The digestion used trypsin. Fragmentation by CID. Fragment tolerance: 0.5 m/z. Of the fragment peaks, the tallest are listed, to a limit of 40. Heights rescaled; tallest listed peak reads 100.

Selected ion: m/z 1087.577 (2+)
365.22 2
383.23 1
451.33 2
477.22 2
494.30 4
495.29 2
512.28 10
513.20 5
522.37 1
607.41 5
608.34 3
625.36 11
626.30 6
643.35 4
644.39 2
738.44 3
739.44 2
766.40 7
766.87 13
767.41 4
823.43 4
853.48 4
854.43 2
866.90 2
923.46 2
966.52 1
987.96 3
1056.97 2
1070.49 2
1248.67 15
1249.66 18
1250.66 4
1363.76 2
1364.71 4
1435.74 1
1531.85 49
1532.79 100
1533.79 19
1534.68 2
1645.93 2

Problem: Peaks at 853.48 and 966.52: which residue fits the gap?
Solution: gap=113.04; residue=leucine or isoleucine (L/I); residue mass=113.08

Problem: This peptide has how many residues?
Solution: It has 18 residues.

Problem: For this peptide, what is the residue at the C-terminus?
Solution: Lysine, written K.

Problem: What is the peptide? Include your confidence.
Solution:
#1 TVELSIPADPANLDSEAK(+304.21) [confident]

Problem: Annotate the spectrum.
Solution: y12 at 1531.85, y9 at 1248.67, y12²⁺ at 766.87, b6-H2O at 625.36, b5-H2O at 512.28, b6-H2O iso1 at 626.30, b6 at 643.35, y5 at 853.48, y13²⁺ at 823.43, y4 at 738.44, y1 at 451.33, y10 at 1363.76, y5 iso1 at 854.43, b6 iso1 at 644.39, y6 at 966.52, y2 at 522.37

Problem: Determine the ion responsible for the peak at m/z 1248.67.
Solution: For m/z 1248.67, the assignment is y9: the last 9 residues (PANLDSEAK), charge 1+.

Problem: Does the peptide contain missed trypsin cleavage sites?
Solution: No site was missed.

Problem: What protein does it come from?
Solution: Acetyl-CoA carboxylase 1 (ACACA, Q13085), residues 1992 to 2009.

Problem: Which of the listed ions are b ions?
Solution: b6.